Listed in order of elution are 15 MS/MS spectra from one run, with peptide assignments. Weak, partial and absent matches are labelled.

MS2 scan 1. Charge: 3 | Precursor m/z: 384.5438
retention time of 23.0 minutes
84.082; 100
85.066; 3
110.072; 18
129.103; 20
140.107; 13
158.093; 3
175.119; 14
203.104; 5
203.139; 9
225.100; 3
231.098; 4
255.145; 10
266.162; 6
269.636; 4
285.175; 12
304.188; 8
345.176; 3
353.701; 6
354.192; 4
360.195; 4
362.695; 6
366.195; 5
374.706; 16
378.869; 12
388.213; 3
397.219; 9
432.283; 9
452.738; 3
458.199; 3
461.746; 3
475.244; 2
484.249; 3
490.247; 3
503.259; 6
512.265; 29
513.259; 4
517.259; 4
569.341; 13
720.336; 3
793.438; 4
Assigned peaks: nothing assigned
Top hit: unassigned

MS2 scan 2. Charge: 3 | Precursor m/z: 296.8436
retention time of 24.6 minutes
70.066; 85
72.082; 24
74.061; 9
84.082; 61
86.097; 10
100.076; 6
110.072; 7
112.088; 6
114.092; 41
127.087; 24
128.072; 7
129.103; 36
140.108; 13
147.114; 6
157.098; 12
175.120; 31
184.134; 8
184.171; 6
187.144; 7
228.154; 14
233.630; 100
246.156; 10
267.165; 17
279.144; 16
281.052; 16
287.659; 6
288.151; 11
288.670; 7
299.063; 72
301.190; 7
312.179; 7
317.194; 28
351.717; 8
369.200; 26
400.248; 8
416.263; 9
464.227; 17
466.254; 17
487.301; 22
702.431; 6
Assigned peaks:
ion	m/z
immonium P	70.066
immonium V	72.082
immonium K-NH3	84.082
immonium R-NH3	112.088
a2	157.098
y1	175.120
y2	246.156
y8^3	267.165
b7-H2O^2	312.179
y3	317.194
y7^2	351.717
y8^2	400.248
y4	416.263
y5	487.301
y7	702.431
Top hit: SPSKAVAAR with an M+2 precursor, 99%
Formula: C37H67N13O12

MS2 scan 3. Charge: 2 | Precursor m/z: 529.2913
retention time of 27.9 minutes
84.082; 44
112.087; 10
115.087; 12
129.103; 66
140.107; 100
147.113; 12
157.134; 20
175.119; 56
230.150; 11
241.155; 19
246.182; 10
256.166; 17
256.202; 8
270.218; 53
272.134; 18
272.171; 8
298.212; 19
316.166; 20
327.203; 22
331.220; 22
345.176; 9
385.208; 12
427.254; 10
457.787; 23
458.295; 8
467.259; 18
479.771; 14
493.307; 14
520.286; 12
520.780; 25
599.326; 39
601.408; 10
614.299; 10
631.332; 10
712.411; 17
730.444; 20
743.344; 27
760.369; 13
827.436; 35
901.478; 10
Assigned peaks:
ion	m/z
immonium R-NH3	112.087
a1	157.134
y1	175.119
a2	270.218
b2	298.212
y6^2	316.166
y2	331.220
b3	427.254
prec-H2O^2	520.286
prec-NH3^2	520.780
y6-NH3	614.299
y6	631.332
y7-NH3	743.344
y7	760.369
Top hit: K(prop)LEGGGERR, 80%

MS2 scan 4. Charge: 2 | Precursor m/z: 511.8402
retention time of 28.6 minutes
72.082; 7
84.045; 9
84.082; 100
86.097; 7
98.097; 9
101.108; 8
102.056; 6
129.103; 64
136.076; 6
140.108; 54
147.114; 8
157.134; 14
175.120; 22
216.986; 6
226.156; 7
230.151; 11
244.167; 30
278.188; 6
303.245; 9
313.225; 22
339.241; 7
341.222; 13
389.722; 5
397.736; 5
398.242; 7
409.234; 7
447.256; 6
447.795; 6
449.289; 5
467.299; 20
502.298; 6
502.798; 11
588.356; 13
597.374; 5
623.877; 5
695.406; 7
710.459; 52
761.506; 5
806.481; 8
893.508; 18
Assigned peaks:
ion	m/z
immonium Q-NH3	84.045
immonium K-NH3	84.082
immonium L/I	86.097
a1	101.108
y1-H2O	129.103
y1	147.114
y2-H2O	226.156
y2	244.167
b2	313.225
internal-PLK	339.241
y7^2	447.795
internal-PLKQ	467.299
y6	710.459
b6-H2O	761.506
Top hit: KK(prop)PLKQPK, 55%; or K(prop)KPLKQPK, 35%
Same sequence; the site is what is uncertain.

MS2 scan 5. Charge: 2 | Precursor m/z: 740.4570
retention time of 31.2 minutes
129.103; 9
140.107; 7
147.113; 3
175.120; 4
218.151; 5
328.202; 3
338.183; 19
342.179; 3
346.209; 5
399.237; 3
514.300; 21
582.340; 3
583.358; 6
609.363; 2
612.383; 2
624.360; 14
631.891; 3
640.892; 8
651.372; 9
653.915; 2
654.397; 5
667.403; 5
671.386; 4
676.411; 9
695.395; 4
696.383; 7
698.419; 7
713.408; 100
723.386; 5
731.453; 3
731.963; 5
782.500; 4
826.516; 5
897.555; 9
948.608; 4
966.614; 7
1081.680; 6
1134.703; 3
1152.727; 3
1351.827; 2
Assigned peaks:
ion	m/z
y1-H2O	129.103
y1	147.113
y2	218.151
b4	328.202
y4	346.209
b5	399.237
y6	514.300
b6	583.358
Top hit: KAGAAK(prop)PRKPAGAAK with an M+2 precursor, 30%; or KAGAAKPRK(prop)PAGAAK with an M+2 precursor, 10%
Same sequence; the site is what is uncertain.

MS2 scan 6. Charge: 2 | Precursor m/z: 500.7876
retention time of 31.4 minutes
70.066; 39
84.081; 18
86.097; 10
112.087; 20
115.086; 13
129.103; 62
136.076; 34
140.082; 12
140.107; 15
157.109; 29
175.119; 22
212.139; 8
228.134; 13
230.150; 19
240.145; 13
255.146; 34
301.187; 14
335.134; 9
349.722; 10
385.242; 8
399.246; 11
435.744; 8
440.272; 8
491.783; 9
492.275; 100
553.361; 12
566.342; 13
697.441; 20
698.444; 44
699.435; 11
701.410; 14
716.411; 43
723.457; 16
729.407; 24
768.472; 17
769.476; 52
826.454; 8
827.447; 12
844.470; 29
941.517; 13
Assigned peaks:
ion	m/z
immonium P	70.066
immonium R-NH3	112.087
immonium Y	136.076
y1-H2O	157.109
y1	175.119
y2-NH3	255.146
prec-H2O^2	491.783
prec-NH3^2	492.275
b4	566.342
a5	701.410
y5	716.411
b5	729.407
b6	826.454
y6-NH3	827.447
y6	844.470
Top hit: RQPK(prop)YPR, 90%
Formula: C45H73N15O11

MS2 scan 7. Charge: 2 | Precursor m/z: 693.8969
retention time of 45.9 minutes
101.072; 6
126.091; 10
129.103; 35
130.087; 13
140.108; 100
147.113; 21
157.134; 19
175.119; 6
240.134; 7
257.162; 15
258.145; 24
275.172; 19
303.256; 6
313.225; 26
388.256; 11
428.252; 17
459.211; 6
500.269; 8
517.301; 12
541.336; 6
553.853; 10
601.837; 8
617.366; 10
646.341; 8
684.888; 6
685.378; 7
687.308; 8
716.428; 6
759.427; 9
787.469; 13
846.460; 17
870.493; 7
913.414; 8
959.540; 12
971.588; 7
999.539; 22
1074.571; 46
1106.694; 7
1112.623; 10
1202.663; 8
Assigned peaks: nothing assigned
Top hit: unassigned

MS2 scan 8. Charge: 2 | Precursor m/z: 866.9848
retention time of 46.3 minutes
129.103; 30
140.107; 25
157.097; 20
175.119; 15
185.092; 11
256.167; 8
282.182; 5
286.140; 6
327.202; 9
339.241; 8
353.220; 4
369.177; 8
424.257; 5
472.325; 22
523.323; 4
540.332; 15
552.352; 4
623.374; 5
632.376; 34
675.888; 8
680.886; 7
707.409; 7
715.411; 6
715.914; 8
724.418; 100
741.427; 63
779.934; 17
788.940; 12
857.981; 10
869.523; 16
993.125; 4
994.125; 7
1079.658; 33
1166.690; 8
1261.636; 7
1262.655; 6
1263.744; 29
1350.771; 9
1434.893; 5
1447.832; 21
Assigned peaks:
ion	m/z
a2	129.103
b2	157.097
y1	175.119
internal-PS	185.092
b3	286.140
internal-PIK	339.241
internal-PSPS	369.177
y3	472.325
internal-PSPIK	523.323
y9^2	540.332
y11-H2O^2	623.374
y11^2	632.376
y12^2	675.888
y13-H2O^2	715.411
y13-H2O^2 iso1	715.914
y13^2	724.418
y6	741.427
b15^2	779.934
y14^2	788.940
prec-H2O^2	857.981
y7	869.523
y9	1079.658
y10	1166.690
b13	1261.636
y11	1263.744
y12	1350.771
y13	1447.832
Top hit: GVEPSPSPIKPGDIK(prop)R, 85%
Formula: C77H129N21O24

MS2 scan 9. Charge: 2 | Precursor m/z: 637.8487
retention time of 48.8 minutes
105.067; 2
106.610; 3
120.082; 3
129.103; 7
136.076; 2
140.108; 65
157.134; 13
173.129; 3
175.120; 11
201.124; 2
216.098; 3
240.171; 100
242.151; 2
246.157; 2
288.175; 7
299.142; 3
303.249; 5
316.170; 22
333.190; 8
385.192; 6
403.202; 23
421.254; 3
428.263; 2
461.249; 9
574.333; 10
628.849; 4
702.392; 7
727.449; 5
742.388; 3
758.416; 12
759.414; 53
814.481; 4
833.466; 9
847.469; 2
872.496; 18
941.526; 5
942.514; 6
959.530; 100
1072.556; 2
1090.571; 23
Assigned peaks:
ion	m/z
a1	157.134
internal-SL-CO	173.129
y1	175.120
internal-SL	201.124
internal-QS	216.098
internal-QL	242.151
y2	246.157
a2	288.175
b2-NH3	299.142
b2	316.170
y3	333.190
b3-H2O	385.192
b3	403.202
y4	461.249
y5	574.333
prec-H2O^2	628.849
y6	702.392
y7-NH3	742.388
y7	759.414
y8	872.496
y9-H2O	941.526
b8	942.514
y9	959.530
y10-H2O	1072.556
y10	1090.571
Top hit: K(prop)MSLGQLQSAR, 85%
Formula: C53H95N17O17S

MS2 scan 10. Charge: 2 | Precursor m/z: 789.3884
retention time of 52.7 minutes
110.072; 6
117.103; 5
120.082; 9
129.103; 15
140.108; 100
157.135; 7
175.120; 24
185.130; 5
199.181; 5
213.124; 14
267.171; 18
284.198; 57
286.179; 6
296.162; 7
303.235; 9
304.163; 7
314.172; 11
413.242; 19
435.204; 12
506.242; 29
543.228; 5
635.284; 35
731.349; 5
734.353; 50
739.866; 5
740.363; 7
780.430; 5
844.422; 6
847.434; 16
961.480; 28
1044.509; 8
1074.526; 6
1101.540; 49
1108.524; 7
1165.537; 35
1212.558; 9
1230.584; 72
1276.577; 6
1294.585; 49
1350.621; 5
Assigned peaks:
ion	m/z
y1	175.120
b2-NH3	267.171
b2	284.198
internal-K(prop)E-CO	286.179
internal-K(prop)E-H2O	296.162
y2	304.163
internal-K(prop)E	314.172
b3	413.242
y3	435.204
y4	506.242
y5	635.284
b6	731.349
y6	734.353
b7-CH4SO	780.430
b7	844.422
y7	847.434
y8	961.480
y10-CH4SO	1101.540
y9	1108.524
y10	1165.537
y11-CH4SO	1230.584
y11-H2O	1276.577
y11	1294.585
Top hit: VK(prop)EGM(ox)NIVEAMER, 90%
Formula: C65H112N18O23S2

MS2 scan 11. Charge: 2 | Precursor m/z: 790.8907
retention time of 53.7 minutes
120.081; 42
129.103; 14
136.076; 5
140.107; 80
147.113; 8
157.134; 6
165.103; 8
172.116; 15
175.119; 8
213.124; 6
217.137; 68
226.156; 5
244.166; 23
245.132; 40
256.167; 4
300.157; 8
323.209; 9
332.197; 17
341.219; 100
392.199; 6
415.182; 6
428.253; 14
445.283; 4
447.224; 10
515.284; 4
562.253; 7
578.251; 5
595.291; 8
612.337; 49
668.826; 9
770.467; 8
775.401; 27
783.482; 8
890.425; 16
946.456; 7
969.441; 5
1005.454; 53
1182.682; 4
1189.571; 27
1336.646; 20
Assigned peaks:
ion	m/z
immonium F	120.081
y1-H2O	129.103
immonium Y	136.076
y1	147.113
a2	217.137
y2-H2O	226.156
y2	244.166
b2	245.132
internal-K(prop)D	300.157
y3-H2O	323.209
internal-FK(prop)	332.197
y3	341.219
b3	392.199
internal-K(prop)DD	415.182
y4	428.253
internal-LFK(prop)	445.283
internal-FK(prop)D	447.224
y5	515.284
internal-FK(prop)DD	562.253
internal-K(prop)DDY	578.251
y10^2	595.291
y6	612.337
y11^2	668.826
y7	775.401
y8	890.425
b7	969.441
y9	1005.454
y10	1189.571
y11	1336.646
Top hit: MLFK(prop)DDYPSSPPK, 90%
Formula: C73H109N15O22S

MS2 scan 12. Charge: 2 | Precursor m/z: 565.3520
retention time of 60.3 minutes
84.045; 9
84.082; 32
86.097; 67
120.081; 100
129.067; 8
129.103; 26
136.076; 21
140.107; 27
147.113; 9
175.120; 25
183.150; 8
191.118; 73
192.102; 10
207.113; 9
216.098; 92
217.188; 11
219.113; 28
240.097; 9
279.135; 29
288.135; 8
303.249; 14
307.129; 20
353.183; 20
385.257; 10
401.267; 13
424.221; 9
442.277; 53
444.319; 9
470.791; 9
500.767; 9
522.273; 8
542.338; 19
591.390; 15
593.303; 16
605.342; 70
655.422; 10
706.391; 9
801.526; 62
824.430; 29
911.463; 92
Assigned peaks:
ion	m/z
immonium K-NH3	84.082
immonium L/I	86.097
immonium F	120.081
y1-H2O	129.103
y1	147.113
b2	216.098
y6^2	401.267
y3	444.319
internal-PIFK(prop)	542.338
y4	591.390
internal-PIFK(prop)L	655.422
y6	801.526
Top hit: TNLPIFK(prop)LK, 90%
Formula: C55H92N12O13

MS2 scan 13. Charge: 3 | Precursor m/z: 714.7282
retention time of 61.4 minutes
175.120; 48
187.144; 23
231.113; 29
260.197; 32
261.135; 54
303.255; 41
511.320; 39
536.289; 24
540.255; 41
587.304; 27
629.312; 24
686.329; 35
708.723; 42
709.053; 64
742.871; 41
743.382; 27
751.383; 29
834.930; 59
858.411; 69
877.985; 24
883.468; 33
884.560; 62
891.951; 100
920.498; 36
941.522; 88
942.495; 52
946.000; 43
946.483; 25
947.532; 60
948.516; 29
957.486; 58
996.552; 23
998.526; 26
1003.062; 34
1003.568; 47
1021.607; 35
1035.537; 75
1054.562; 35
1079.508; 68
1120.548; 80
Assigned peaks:
ion	m/z
y2	260.197
y8^2	511.320
b11^2	629.312
b12^2	686.329
prec-NH3^3	708.723
prec-NH3^3 iso1	709.053
b13^2	742.871
b14^2	834.930
b8	858.411
y7	884.560
b15^2	891.951
b9	957.486
y8	1021.607
b10	1120.548
Top hit: EAMRIGAEVYHNLK(prop)NVIK with an M+1 precursor, 90%
Formula: C95H157N27O27S

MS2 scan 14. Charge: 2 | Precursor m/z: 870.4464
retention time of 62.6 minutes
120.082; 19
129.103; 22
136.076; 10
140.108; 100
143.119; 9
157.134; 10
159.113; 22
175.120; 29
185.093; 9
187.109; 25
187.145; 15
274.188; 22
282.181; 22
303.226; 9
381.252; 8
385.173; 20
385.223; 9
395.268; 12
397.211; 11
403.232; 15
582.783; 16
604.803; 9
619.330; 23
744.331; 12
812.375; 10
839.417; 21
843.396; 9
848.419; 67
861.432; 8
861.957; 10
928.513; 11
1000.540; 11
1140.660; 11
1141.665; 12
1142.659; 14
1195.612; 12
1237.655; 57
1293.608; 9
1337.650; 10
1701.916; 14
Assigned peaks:
ion	m/z
y1-H2O	129.103
immonium Y	136.076
a2	159.113
b2	187.109
internal-VPK(prop)	381.252
b4-H2O	385.173
internal-PK(prop)L	395.268
y10^2	619.330
y6	744.331
y7	843.396
prec-NH3^2	861.432
y10	1237.655
Top hit: SVESVPK(prop)LVSEYMSK with an M+1 precursor, 40%

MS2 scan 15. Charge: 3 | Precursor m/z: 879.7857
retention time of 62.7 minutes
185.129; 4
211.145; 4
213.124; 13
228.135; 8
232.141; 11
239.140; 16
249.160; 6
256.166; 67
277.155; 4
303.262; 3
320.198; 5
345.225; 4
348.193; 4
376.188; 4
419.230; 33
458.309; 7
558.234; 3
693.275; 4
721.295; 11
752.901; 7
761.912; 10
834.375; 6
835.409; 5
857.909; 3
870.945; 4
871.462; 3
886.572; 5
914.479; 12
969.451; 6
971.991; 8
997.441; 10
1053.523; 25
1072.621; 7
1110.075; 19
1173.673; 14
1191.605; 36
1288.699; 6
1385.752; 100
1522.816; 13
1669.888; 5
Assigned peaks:
ion	m/z
y2	232.141
b2-NH3	239.140
internal-YI-CO	249.160
b2	256.166
internal-YI	277.155
y3	345.225
b5^2	348.193
b3	419.230
y4	458.309
y13-H2O^2	752.901
y13^2	761.912
y16^2	914.479
y17^2	971.991
y18^2	1053.523
y9	1072.621
y19^2	1110.075
y10	1173.673
y20^2	1191.605
y11	1288.699
y12	1385.752
y13	1522.816
y14	1669.888
Top hit: AK(prop)YIYDSAFHPDTGEK(prop)MILIGR, 90%
Formula: C121H185N29O35S

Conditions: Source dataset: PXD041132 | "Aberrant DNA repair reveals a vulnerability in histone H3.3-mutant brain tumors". Origin (species): Homo sapiens. The sample: strain: U2OS; material: cells (histone gel bands from total extract). For digestion, trypsin was used. Fragmentation by HCD; spectra measured on Q Exactive HF.